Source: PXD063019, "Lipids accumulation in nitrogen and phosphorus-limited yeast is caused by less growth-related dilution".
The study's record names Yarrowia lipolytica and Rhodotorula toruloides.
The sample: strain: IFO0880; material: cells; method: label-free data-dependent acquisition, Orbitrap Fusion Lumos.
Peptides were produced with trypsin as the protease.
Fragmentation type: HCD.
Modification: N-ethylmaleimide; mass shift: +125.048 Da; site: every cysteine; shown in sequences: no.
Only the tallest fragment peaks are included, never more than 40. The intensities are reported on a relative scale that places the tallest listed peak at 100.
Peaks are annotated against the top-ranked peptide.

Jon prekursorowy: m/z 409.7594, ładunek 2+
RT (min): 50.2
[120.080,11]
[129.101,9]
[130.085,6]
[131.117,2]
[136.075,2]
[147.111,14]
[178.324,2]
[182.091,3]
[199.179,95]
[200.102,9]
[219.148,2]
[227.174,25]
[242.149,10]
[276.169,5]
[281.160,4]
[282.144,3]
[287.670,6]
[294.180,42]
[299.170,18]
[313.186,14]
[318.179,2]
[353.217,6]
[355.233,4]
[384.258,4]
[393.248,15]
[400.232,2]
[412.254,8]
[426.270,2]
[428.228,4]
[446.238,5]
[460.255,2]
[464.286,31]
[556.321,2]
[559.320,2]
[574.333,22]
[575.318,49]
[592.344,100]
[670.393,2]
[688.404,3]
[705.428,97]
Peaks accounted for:
| m/z | ion |
|---|---|
| 120.08 | imm. F |
| 129.10 | y1-H2O |
| 130.09 | y1-NH3 |
| 147.11 | y1 |
| 199.18 | a2 |
| 200.10 | int QA |
| 227.17 | b2 |
| 242.15 | int LQ |
| 276.17 | y2-H2O |
| 294.18 | y2 |
| 299.17 | int QAV |
| 313.19 | int LQA |
| 318.18 | int AVF |
| 353.22 | y6^2 |
| 355.23 | b3 |
| 393.25 | y3 |
| 412.25 | int LQAV |
| 426.27 | b4 |
| 446.24 | int QAVF |
| 464.29 | y4 |
| 575.32 | y5-NH3 |
| 592.34 | y5 |
| 688.40 | y6-NH3 |
| 705.43 | y6 |
Proposed peptide: ILQAVFK, 0.99
Modified residues: none; Calculated mass: 817.5062 Da; Backbone bonds with an ion: 6 of 6; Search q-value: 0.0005; Measured neutral mass: 817.504 Da